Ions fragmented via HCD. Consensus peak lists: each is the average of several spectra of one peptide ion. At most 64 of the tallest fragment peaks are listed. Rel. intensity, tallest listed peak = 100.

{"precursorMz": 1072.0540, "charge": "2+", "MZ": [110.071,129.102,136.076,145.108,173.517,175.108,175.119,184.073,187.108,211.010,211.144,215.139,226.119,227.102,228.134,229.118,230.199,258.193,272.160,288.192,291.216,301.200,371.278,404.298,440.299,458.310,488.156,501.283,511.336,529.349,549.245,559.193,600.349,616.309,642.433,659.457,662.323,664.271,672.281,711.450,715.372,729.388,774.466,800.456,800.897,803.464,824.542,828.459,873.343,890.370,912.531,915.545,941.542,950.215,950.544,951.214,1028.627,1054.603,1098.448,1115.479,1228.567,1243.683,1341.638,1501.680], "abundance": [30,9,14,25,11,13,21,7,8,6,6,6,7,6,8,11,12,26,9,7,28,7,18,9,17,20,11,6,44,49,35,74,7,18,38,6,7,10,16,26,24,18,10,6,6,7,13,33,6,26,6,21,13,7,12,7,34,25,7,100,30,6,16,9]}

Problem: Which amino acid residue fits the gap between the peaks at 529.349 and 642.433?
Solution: The spacing of 113.084 matches leucine or isoleucine (L/I), whose residue mass is 113.084.

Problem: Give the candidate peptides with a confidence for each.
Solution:
  [iTRAQ4plex]-LLSALC[Carbamidomethyl]ILPQPEDMNER: 99%

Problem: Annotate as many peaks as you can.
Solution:
mz,ion
175.119,y1
549.245,y4
664.271,y5
890.370,y7
1115.479,y9
1228.567,y10
1341.638,y11
1501.680,y12
258.193,b1
371.278,b2
458.310,b3
529.349,b4
642.433,b5
915.545,b7
1028.627,b8
873.343,y7-NH3
1098.448,y9-NH3
662.323,y11-H2O^2+
440.299,b3-H2O
511.336,b4-H2O
230.199,a1
211.144,internal LP
226.119,internal PQ
227.102,internal PE
272.160,internal LSA
145.108,cleaved tag

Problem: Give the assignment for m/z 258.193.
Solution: What appears at m/z 258.193 is b1, namely the first residue (L), charge 1+.

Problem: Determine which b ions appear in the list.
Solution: b1, b2, b3, b4, b5, b7 and b8.

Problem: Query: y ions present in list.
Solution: y1, y4, y5, y7, y9, y10, y11 and y12.